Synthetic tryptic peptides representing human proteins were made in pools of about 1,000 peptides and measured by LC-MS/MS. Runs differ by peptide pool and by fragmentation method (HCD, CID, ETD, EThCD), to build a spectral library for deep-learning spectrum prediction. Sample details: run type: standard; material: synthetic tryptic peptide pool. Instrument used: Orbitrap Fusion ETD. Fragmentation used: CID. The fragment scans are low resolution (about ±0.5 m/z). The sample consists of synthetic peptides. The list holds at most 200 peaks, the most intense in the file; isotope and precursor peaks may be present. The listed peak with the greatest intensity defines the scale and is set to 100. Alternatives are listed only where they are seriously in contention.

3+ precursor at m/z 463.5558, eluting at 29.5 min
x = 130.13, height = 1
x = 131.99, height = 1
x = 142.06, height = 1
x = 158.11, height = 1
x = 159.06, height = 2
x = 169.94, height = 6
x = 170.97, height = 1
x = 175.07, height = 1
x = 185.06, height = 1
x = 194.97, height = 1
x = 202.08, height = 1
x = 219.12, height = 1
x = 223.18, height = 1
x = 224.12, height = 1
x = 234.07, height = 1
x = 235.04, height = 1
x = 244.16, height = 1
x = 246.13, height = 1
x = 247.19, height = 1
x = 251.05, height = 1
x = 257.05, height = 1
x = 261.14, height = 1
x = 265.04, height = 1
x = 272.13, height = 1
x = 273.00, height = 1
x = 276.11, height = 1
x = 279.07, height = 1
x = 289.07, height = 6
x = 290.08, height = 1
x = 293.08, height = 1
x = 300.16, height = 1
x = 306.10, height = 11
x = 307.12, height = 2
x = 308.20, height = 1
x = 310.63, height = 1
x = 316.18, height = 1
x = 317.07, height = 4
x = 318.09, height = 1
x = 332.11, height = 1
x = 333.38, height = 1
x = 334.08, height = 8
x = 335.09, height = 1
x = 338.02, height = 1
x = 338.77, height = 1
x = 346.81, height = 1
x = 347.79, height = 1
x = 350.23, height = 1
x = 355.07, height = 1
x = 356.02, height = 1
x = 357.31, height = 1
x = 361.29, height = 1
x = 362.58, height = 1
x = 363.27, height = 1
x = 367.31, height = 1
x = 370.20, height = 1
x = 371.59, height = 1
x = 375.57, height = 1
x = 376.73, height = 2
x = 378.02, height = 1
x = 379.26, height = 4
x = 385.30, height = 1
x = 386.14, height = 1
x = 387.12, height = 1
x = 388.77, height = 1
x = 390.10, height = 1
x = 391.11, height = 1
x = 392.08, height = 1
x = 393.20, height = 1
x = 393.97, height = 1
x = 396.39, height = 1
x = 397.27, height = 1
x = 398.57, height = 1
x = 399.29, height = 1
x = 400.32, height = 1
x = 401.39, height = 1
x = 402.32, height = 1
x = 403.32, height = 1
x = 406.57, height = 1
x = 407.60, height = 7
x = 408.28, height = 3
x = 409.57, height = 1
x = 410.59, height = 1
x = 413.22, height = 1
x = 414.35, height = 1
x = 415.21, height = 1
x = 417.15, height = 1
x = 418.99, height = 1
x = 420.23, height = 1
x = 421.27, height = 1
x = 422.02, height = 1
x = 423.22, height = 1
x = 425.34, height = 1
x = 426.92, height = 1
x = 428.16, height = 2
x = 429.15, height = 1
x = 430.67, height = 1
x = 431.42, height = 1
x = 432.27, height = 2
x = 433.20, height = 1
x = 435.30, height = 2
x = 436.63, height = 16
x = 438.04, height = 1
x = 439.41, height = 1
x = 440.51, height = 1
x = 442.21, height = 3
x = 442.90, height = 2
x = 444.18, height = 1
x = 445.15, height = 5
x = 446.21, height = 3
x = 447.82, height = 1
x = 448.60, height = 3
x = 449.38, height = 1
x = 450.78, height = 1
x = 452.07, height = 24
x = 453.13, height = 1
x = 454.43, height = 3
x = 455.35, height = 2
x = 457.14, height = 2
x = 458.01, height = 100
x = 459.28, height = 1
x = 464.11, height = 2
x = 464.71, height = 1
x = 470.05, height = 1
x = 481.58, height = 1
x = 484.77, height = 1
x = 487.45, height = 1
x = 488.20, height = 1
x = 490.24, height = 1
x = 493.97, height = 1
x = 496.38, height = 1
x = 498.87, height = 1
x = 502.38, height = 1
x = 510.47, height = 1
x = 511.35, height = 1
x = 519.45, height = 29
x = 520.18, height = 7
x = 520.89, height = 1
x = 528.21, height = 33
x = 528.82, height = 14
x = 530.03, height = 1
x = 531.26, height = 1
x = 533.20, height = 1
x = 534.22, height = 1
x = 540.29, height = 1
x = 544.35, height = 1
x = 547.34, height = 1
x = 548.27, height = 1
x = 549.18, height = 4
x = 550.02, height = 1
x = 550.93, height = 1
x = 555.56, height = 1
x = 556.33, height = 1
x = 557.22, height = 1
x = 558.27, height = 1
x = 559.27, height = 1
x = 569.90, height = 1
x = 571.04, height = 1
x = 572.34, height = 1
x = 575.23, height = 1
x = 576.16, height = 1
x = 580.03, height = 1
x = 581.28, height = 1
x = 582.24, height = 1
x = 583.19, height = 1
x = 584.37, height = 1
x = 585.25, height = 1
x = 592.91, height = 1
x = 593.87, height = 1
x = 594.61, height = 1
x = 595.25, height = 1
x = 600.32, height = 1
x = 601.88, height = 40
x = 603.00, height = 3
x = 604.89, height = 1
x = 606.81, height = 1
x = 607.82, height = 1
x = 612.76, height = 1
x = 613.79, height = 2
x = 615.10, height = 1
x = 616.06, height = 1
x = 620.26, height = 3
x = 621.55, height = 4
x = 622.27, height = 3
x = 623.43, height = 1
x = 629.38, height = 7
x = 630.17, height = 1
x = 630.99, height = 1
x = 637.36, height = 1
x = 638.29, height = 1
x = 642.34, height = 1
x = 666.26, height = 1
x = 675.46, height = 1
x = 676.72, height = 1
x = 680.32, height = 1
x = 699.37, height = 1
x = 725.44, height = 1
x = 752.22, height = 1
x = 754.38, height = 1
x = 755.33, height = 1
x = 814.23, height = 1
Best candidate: WFQLGHSM[Oxidation]NPR - almost certain
Elemental formula: C62H89N19O16S | Monoisotopic mass: 1387.6455 Da | Mass error: +0.0 ppm | Share of listed intensity explained: 30% | Bonds covered: 5 of 10 | Residues whose order the peaks leave open: Q3-L4, S7-R11
Peak labels: 306.10 [a2]; 334.08 [b2]; 379.26 [y6(2+)]; 407.60 [y7(2+)]; 445.15 [b3-NH3]; 519.45 [y9-H2O(2+)]; 528.21 [y9(2+)]; 601.88 [y10(2+)]; 620.26 [y5]